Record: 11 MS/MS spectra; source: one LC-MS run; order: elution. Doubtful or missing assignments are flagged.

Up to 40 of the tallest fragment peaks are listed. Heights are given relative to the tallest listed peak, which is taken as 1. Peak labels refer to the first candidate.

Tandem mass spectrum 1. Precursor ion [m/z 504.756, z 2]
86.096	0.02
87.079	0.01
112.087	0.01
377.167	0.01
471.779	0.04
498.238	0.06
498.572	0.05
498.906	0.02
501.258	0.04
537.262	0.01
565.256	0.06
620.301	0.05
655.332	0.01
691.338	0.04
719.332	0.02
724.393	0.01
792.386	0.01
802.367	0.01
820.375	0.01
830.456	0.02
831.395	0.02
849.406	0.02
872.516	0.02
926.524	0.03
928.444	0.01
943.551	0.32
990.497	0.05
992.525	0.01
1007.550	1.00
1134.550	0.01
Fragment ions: -
Putative IDs: not identified

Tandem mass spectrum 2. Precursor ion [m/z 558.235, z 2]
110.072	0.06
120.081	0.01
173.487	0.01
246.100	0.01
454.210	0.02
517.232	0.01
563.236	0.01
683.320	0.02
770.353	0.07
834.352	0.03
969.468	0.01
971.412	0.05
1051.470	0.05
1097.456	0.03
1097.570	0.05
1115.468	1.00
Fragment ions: -
Putative IDs: unknown

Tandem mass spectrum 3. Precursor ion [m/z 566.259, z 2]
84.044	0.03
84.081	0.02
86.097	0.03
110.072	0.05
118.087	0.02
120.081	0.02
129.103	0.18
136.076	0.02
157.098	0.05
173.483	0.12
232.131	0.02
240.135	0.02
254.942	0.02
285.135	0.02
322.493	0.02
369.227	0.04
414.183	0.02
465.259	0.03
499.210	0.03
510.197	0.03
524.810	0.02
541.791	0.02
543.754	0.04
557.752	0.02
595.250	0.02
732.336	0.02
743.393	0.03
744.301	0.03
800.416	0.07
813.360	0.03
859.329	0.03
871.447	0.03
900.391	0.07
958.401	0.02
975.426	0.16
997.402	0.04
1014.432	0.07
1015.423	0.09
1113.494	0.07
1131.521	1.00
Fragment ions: [(118.087, "y1"), (232.131, "y2"), (732.336, "y6"), (975.426, "y8"), (157.098, "b2"), (813.360, "b7"), (900.391, "b8"), (1014.432, "b9"), (958.401, "y8-NH3"), (997.402, "b9-NH3"), (499.210, "b9-NH3++"), (129.103, "a2"), (557.752, "prec-NH3++"), (1131.521, "prec"), (414.183, "EHF internal"), (510.197, "DQEH internal"), (84.044, "immonium E-H2O"), (110.072, "immonium H"), (120.081, "immonium F")]
Putative IDs:
- GVDQEHFSNV - 90%
Protein's organism: Homo sapiens

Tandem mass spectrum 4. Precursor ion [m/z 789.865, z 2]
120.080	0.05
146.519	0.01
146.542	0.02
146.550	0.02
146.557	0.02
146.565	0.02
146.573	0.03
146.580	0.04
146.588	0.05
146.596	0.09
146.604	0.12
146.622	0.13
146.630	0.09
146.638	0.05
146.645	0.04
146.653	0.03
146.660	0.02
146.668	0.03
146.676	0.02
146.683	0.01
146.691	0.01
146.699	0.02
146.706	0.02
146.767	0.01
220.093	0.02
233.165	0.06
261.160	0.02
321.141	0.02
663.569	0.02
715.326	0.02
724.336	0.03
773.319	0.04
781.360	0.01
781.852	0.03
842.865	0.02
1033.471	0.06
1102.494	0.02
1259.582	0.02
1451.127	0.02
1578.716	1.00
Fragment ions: [(220.093, "y2"), (321.141, "y3"), (1102.494, "y9"), (261.160, "b2"), (1033.471, "b8"), (715.326, "b12-NH3++"), (233.165, "a2"), (1578.716, "prec"), (120.080, "immonium F")]
Putative IDs:
- FLSEYQHQPQTSN - 80%

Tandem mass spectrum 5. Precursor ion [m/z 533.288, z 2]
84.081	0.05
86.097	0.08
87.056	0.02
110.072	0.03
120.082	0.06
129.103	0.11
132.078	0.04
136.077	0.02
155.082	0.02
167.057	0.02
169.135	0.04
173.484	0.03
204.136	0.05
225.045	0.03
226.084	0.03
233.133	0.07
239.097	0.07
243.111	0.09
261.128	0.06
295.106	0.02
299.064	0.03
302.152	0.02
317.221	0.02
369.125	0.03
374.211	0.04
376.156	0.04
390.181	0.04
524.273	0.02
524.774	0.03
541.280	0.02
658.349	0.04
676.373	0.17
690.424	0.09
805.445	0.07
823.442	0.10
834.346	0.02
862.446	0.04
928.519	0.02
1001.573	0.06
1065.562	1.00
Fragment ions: [(204.136, "y2"), (317.221, "y3"), (690.424, "y6"), (805.445, "y7"), (261.128, "b2"), (376.156, "b3"), (862.446, "b7"), (233.133, "a2"), (524.774, "prec-NH3++"), (374.211, "PYL internal"), (84.081, "immonium K-NH3"), (86.097, "immonium L/I"), (136.077, "immonium Y")]
Putative IDs:
- M[Oxidation]LDPYLIKG - 70%

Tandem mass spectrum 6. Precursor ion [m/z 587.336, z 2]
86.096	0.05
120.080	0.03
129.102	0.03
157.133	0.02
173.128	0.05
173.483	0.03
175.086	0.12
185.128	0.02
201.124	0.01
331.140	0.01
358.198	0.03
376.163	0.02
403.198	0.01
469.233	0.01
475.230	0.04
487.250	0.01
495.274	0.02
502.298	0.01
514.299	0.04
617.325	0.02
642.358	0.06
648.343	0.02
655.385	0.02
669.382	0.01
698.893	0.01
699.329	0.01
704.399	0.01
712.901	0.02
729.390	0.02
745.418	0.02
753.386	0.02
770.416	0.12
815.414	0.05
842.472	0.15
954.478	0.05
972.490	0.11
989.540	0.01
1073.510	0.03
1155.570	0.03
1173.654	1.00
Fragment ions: [(502.298, "y4"), (617.325, "y5"), (745.418, "y6"), (842.472, "y7"), (989.540, "y8"), (495.274, "y8++"), (185.128, "b2"), (157.133, "a2"), (86.096, "immonium L/I"), (120.080, "immonium F")]
Putative IDs:
- ALFPKDVDRL - 90%
Protein's organism: Homo sapiens

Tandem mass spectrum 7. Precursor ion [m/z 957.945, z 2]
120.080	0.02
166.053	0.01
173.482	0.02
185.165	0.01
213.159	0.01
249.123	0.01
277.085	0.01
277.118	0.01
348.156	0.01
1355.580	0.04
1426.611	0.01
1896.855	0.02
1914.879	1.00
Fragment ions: [(166.053, "y1"), (1355.580, "y11"), (1426.611, "y12"), (213.159, "b2"), (277.085, "y2-H2O"), (185.165, "a2"), (1914.879, "prec"), (120.080, "immonium F")]
Putative IDs:
- LVFEAPNQEKVSDYEM[Oxidation] - 90%
Protein's organism: Homo sapiens

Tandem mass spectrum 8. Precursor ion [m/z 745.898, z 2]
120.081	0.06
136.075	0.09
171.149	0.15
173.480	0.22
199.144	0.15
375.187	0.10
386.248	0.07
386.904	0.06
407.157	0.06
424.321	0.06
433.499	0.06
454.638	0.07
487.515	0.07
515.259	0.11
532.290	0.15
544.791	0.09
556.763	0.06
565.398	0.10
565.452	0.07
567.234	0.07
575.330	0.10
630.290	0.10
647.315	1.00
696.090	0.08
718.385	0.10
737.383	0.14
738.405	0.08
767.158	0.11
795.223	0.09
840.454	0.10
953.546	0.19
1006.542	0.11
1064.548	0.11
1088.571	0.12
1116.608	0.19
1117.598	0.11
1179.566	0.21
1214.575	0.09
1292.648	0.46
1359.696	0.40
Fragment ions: [(375.187, "y3"), (1064.548, "y8"), (1179.566, "y9"), (1292.648, "y10"), (199.144, "b2"), (840.454, "b7"), (953.546, "b8"), (1116.608, "b9"), (1359.696, "b11"), (171.149, "a2"), (737.383, "prec-NH3++"), (407.157, "YNE internal"), (136.075, "immonium Y")]
Putative IDs:
- VVLDQERLYNEL - 99%
Protein's organism: Homo sapiens

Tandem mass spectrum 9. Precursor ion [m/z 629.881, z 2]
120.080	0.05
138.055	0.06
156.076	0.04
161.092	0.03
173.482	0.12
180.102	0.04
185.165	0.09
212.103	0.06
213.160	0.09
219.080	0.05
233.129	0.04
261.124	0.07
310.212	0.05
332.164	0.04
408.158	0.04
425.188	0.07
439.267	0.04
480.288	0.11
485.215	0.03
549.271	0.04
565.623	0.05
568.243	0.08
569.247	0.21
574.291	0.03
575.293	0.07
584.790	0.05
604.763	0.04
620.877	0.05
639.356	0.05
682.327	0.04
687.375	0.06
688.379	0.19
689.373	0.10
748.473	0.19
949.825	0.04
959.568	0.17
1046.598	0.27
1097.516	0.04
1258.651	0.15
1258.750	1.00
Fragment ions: [(156.076, "y1"), (439.267, "y4"), (748.473, "y7"), (959.568, "y9"), (480.288, "y9++"), (1046.598, "y10"), (213.160, "b2"), (185.165, "a2"), (620.877, "prec-H2O++"), (1258.750, "prec"), (310.212, "PLV internal")]
Putative IDs:
- VLSPNPLVLIGH - 90%
Protein's organism: Homo sapiens

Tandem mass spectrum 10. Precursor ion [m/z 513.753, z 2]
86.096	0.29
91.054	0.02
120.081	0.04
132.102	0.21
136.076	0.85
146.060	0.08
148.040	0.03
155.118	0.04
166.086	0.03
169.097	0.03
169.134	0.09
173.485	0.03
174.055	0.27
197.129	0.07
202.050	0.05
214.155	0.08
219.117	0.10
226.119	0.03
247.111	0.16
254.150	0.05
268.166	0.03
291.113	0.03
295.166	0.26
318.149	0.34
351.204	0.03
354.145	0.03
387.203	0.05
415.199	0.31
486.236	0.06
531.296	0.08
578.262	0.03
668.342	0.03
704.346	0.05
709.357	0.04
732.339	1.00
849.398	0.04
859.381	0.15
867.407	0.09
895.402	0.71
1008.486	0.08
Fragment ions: -
Putative IDs: unassigned

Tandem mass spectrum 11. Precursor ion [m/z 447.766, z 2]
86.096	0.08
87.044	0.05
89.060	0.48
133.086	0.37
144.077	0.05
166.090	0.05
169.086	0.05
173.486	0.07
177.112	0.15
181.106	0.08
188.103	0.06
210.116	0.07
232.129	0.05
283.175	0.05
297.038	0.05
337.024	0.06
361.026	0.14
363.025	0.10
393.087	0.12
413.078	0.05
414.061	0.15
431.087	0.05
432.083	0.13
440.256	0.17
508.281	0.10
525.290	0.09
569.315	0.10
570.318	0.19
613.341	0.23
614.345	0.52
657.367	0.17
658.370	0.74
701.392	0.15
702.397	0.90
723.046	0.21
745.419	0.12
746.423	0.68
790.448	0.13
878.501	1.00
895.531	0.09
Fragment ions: -
Putative IDs: unknown

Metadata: Material from Homo sapiens was analysed. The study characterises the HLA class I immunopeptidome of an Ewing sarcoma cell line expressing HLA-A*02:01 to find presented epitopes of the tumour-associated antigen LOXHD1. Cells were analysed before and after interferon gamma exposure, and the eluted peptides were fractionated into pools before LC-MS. HLA-I complexes from SK-N-MC/HLA-A*02:01 cells were immunoprecipitated (bb7.2 then w6/32) and acid-eluted. Peptides were fractionated on monolithic C18 RP-HPLC into pools, then analysed label-free on an Orbitrap Fusion. No protease step here; the peptides were measured undigested. The data come from Orbitrap Fusion.